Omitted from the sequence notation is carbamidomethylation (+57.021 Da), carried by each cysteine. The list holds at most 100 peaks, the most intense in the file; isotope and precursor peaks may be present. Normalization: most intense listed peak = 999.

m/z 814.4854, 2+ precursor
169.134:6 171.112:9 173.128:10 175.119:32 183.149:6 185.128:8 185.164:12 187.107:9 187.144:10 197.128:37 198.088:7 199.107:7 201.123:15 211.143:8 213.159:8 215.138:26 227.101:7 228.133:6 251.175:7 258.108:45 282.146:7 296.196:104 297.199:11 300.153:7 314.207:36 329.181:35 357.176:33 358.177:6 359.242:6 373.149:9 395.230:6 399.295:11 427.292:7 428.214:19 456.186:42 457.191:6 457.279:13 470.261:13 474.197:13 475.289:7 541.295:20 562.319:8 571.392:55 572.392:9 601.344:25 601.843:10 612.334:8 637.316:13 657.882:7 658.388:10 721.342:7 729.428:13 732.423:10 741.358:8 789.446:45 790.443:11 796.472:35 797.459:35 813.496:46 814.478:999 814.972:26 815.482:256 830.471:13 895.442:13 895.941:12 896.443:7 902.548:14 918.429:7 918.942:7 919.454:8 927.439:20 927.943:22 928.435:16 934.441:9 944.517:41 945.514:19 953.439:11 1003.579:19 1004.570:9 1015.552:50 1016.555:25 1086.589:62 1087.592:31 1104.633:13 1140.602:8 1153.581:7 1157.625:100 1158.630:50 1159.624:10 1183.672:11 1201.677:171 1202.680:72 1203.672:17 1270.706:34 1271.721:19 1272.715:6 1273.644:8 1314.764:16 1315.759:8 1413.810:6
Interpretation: ITVLPTTIGGLSSLQK (prob. 99%)
Mods: none
Mass error: +0.4 ppm
From protein: Plant intracellular Ras-group-related LRR protein 4-like (LOC104233137, A0A1U7WXW2)
Precursor neutral mass: 1626.956 Da
Stretches of unproven order: I1-T2, T7-I8, G10-L11, S13-K16
Ions assigned: y(12) at 1201.68; b(3)-H2O at 296.20; y(12) isotope at 1202.68; y(8) at 789.45; b(2)-H2O at 197.13; b(3) at 314.21; internal SLQ at 329.18; b(2) at 215.14; y(12)^2 at 601.34; y(10) at 1003.58; y(13) at 1314.76; y(11) at 1104.63; y(4)-H2O at 457.28; y(12)-H2O at 1183.67; b(3)-H2O isotope at 297.20; a(4) at 399.30; y(8) isotope at 790.44; y(7) at 732.42; y(6)-NH3 at 658.39; a(2) at 187.14; y(12)^2 isotope at 601.84; y(5) at 562.32; y(13) isotope at 1315.76; b(4) at 427.29; y(4) at 475.29; internal PTT-H2O at 282.15; y(13)^2 at 657.88; internal PTT at 300.15; y(8)^2 at 395.23; y(14) at 1413.81; internal IGG at 228.13
Probable second peptide in the scan: AADVIAAANTAAEVALR (2+, m/z 813.95): y(1) at 175.12; b(3) at 258.11; b(4) at 357.18; y(3) at 359.24; b(5) at 470.26; b(6) at 541.30; b(7) at 612.33; y(7) at 729.43; y(8) at 830.47; y(9) at 944.52; y(10) at 1015.55; y(11) at 1086.59; y(12) at 1157.63; y(13) at 1270.71

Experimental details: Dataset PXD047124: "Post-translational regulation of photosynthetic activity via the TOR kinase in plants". In terms of species, the sample is from Nicotiana benthamiana. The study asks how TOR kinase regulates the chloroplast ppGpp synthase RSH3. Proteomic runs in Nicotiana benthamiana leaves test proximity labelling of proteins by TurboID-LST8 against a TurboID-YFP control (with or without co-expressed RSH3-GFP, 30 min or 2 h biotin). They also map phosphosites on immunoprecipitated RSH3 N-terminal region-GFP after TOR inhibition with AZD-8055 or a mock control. Protease for the digest: trypsin. Spectra from Q Exactive, fragmentation method HCD.